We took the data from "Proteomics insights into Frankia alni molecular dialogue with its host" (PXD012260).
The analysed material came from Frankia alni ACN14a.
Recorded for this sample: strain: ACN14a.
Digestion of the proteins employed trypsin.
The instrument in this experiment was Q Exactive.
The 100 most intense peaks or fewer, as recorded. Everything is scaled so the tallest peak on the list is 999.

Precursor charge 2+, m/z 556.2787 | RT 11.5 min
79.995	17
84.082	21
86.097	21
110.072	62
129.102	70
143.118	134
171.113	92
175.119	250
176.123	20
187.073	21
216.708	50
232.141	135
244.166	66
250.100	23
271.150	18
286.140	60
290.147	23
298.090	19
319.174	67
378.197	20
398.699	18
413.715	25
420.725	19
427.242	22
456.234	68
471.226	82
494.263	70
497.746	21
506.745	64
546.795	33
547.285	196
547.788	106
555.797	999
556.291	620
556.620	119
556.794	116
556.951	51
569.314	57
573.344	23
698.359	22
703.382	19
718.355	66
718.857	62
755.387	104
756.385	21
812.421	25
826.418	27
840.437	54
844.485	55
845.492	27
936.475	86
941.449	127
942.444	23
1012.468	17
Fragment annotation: 86.097 (L/I immonium) | 110.072 (H immonium) | 143.118 (a2) | 171.113 (b2) | 175.119 (y1) | 176.123 (y1 iso1) | 187.073 (internal AD) | 286.140 (b3) | 319.174 (y3) | 378.197 (y7(2+)) | 413.715 (y8(2+)) | 456.234 (y4) | 471.226 (y9(2+)) | 497.746 (y10-H2O(2+)) | 506.745 (y10(2+)) | 569.314 (y5) | 698.359 (y6) | 755.387 (y7) | 756.385 (y7 iso1) | 826.418 (y8) | 941.449 (y9) | 942.444 (y9 iso1)
Top candidate: VADAGELHGSR [very strong]
Chemical formula: C45H74N16O17 | Precursor error: +1.0 ppm | Intensity explained: 30% | Bonds covered: 9 of 10 | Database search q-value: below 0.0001 | Neutral mass: 1110.543 Da